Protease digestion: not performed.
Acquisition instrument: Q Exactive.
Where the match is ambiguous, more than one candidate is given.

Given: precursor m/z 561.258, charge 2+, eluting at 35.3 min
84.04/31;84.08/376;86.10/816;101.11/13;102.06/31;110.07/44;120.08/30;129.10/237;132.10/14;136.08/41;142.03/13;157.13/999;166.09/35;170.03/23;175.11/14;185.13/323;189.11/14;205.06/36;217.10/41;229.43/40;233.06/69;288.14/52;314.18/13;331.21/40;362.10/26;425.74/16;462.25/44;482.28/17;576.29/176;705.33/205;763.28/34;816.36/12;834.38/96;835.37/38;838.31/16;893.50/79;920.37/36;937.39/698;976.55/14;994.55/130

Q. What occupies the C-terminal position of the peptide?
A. It is valine (V).

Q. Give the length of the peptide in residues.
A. Residues: 10.

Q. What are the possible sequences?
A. {"ALCEENMRGV": "99%"}

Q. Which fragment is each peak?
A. 157.13: a2 | 86.10: Imm-L/I | 937.39: y8 | 185.13: b2 | 705.33: y6 | 576.29: y5 | 834.38: y7 | 233.06: internal-CE | 288.14: b3 | 462.25: y4 | 217.10: internal-LC | 331.21: y3 | 205.06: internal-CE-CO | 920.37: y8-NH3 | 102.06: Imm-E | 84.04: Imm-E-H2O | 362.10: internal-CEE | 175.11: y2 | 189.11: internal-LC-CO | 314.18: y3-NH3 | 816.36: y7-H2O

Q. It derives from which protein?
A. Elongation factor 2 (EEF2, P13639), residues 691 to 700.

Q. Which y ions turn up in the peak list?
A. y2, y3, y4, y5, y6, y7 and y8.

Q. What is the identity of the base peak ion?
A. m/z 157.13: a2, the first 2 residues (AL), charge 1+, minus CO.

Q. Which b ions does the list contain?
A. b2 and b3.